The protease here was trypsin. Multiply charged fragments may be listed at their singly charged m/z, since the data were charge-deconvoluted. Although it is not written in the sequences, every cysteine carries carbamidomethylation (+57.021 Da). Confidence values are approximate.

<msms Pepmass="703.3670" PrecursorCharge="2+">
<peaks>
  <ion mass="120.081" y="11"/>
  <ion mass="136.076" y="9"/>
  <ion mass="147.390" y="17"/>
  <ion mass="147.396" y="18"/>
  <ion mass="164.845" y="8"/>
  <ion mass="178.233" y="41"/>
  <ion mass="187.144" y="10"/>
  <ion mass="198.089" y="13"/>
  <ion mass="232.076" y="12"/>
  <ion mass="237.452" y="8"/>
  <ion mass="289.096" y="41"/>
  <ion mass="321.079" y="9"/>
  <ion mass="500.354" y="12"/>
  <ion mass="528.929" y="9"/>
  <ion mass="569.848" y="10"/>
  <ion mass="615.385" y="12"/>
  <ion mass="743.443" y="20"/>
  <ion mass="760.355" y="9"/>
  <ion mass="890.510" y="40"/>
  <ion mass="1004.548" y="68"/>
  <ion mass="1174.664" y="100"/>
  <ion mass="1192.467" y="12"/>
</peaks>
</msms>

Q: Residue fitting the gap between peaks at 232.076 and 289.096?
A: Gap of 57.020 observed, consistent with residue mass 57.021 for glycine (G).

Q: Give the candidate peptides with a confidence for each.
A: ACGLNFQDLIVR
Match confidence: 0.99
Close rivals: none

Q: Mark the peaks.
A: 500.354 y(4); 615.385 y(5) +D; 743.443 y(6) +Q; 890.510 y(7) +F; 1004.548 y(8) +N; 1174.664 y(10) +GL; 232.076 b(2) +AC; 289.096 b(3) +G; 120.081 imm(F)

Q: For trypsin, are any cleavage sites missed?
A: No.

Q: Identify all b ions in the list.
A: b2 and b3.